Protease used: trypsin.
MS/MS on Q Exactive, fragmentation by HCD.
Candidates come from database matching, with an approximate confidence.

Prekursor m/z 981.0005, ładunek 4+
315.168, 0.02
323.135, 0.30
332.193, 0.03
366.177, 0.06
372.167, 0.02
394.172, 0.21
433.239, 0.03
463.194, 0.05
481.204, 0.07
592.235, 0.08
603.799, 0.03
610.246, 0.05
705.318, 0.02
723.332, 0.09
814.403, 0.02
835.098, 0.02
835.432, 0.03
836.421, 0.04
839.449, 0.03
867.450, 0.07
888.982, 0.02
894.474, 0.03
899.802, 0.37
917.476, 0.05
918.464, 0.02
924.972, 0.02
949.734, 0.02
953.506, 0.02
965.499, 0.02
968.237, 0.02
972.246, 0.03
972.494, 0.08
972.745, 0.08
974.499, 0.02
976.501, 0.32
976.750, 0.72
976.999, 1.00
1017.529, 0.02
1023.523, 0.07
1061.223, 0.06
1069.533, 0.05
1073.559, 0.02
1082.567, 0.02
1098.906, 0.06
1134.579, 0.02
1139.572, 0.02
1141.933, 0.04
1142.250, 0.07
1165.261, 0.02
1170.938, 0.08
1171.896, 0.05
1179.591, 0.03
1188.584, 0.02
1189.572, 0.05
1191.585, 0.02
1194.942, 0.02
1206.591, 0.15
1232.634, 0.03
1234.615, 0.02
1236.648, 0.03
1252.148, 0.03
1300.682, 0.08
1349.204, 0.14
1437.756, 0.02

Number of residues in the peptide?
It has 36 residues.

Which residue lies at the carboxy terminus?
K, that is, lysine.

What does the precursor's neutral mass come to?
3919.973 Da, the result of (m/z minus 1.00728) times 4.

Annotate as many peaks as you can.
332.193 -> y3 +QGK; 433.239 -> y4 +T; 917.476 -> y10; 1073.559 -> y11 +R; 1236.648 -> y12 +Y; 839.449 -> y16^2+; 888.982 -> y17^2+ +V; 953.506 -> y18^2+ +E; 1017.529 -> y19^2+ +Q; 1139.572 -> y21^2+ +DE; 1252.148 -> y23^2+ +PK; 835.098 -> y23^3+; 1300.682 -> y24^2+ +P; 867.450 -> y24^3+; 1349.204 -> y25^2+ +P; 899.802 -> y25^3+; 974.499 -> y27^3+ +SH; 1023.523 -> y28^3+ +F; 1061.223 -> y29^3+ +L; 1098.906 -> y30^3+ +L; 1141.933 -> y31^3+ +E; 1170.938 -> y32^3+ +S; 1232.634 -> y34^3+ +NA; 1082.567 -> b29^3+; 315.168 -> y3-NH3; 323.135 -> b3-NH3; 394.172 -> b4-NH3; 481.204 -> b5-NH3; 610.246 -> b6-NH3; 723.332 -> b7-NH3; 835.432 -> b8-H2O; 836.421 -> b8-NH3; 1069.533 -> b10-H2O; 1206.591 -> b11-H2O; 603.799 -> b11-H2O^2+; 1234.615 -> b22-NH3^2+; 976.501 -> prec-H2O^4+; 976.750 -> prec-NH3^4+; 372.167 -> int(FSH); 976.999 -> prec-NH3^4+ isotope

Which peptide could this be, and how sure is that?
QPNASELLFSHPPPKDEQEVLQSLYRPGSATATQGK - secure

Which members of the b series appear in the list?
b29.

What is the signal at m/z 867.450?
That peak, m/z 867.450, is y24^3+: the last 24 residues (PPKDEQEVLQSLYRPGSATATQGK), charge 3+.

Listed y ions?
y3, y4, y10, y11, y12, y16, y17, y18, y19, y21, y23, y24, y25, y27, y28, y29, y30, y31, y32 and y34.